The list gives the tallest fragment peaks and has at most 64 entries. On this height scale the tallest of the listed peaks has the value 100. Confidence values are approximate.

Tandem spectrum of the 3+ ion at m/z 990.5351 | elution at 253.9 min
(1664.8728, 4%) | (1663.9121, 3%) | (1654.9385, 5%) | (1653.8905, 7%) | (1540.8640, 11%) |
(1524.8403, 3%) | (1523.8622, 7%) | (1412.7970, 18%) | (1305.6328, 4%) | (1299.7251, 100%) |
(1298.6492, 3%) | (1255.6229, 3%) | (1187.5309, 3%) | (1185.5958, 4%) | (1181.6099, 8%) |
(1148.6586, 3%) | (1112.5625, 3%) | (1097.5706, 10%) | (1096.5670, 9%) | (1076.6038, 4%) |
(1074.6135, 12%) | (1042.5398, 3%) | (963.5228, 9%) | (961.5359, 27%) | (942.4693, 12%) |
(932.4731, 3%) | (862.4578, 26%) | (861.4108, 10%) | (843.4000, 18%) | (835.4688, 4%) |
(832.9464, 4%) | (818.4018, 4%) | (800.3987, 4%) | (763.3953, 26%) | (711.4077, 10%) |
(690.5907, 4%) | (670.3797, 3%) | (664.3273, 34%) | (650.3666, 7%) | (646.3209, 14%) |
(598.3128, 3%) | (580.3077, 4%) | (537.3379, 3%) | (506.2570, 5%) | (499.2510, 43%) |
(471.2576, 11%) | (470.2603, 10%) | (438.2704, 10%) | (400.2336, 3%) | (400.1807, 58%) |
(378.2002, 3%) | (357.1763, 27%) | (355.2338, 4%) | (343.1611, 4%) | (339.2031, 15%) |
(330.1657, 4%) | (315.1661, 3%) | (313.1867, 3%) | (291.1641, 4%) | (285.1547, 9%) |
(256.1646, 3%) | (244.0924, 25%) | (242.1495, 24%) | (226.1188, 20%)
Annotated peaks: 1299.7251 y(13), 400.1807 b(3), 499.2510 b(4), 664.3273 y(7), 961.5359 y(10), 357.1763 internal GADI, 763.3953 y(8), 862.4578 y(9), 244.0924 internal QD, 242.1495 internal IQ, 226.1188 internal PQ, 843.4000 b(7)-H2O, 1412.7970 y(14), 339.2031 internal QLP, 646.3209 b(5), 942.4693 b(8)-H2O, 1074.6135 y(11), 471.2576 a(4), 1540.8640 y(15), 470.2603 internal DIIQ, 438.2704 internal PQIV, 861.4108 b(7), 285.1547 b(2), 1523.8622 y(15)-NH3, 650.3666 y(13)^2+, 506.2570 y(5), 355.2338 internal IIQ, 291.1641 y(3), 343.1611 internal QDV, 315.1661 internal NTV, 537.3379 internal PQIVV, 256.1646 internal VVG, 378.2002 y(4), 1298.6492 b(12)-H2O
Assignment: (carb)-LQDVFNTVGADIIQLPQIVVVGTQSSGK (confident)
Molecular formula: C131H217N35O43
Monoisotopic mass: 2968.5870 Da
Error: -1.2 ppm
Intensity explained: 82%
Bond coverage: 16 of 27
Source protein: Dynamin-1-like protein (DNM1L, O00429)
Taxon: Homo sapiens
Stretches of unproven order: L1-Q2, N6-T7, V8-I13, P16-Q17, G22-T23, S26-K28
Probably co-isolated: IMSGNMTLVDELSGMQLAIQAAISQAFK/3 at m/z 989.84, with 580.3077 y(5), 835.4688 y(8), 963.5228 y(9), 1076.6038 y(10)

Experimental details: The sample material stems from Homo sapiens. Protein digestion was performed with trypsin. Precursor fragmentation: HCD.